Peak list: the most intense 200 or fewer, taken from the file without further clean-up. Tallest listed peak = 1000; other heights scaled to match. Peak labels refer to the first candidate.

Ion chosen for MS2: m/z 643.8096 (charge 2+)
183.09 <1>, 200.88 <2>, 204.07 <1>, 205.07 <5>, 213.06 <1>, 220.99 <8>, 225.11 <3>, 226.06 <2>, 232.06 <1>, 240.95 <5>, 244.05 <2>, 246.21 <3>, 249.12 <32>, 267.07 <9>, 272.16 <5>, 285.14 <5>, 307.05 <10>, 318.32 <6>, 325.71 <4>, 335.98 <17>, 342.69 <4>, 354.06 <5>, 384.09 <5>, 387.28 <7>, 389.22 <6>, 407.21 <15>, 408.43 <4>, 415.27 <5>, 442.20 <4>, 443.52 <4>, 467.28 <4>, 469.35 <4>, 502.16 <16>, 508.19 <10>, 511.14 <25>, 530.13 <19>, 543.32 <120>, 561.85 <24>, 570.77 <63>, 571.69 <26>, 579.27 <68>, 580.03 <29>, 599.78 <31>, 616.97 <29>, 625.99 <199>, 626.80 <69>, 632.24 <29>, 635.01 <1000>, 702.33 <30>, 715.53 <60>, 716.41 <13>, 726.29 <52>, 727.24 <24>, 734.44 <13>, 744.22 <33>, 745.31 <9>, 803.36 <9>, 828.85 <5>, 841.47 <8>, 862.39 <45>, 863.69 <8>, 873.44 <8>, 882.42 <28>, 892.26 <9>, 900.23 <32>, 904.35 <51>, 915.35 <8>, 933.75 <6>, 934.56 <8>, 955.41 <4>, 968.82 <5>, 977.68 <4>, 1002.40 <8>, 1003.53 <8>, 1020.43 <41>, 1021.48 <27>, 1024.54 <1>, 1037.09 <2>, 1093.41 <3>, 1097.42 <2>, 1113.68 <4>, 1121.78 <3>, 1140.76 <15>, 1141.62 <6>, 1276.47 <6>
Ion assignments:
543.32  y(4)
862.39  y(7)
1020.43  y(9)
579.27  y(10)²⁺
744.22  b(7)
900.23  b(8)
249.12  b(2)-H2O
726.29  b(7)-H2O
882.42  b(8)-H2O
635.01  prec-H2O²⁺
745.31  b(7) isotope
1021.48  y(9) isotope
Proposed peptide: EHSAFGDRPE[+14.0157]K (probable)
Molecular formula: C55H83N17O19
Calculated monoisotopic mass: 1285.6051 Da
Precursor error: -0.4 ppm
Intensity explained: 58%
Bonds covered: 5 of 10
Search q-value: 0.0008
Precursor neutral mass: 1285.605 Da

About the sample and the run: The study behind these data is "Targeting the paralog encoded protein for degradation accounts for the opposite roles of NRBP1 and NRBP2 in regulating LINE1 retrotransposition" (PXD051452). The origin of the sample is Homo sapiens. The peptides result from digestion with trypsin. Fragment masses are of low resolution, good to about 0.5 m/z.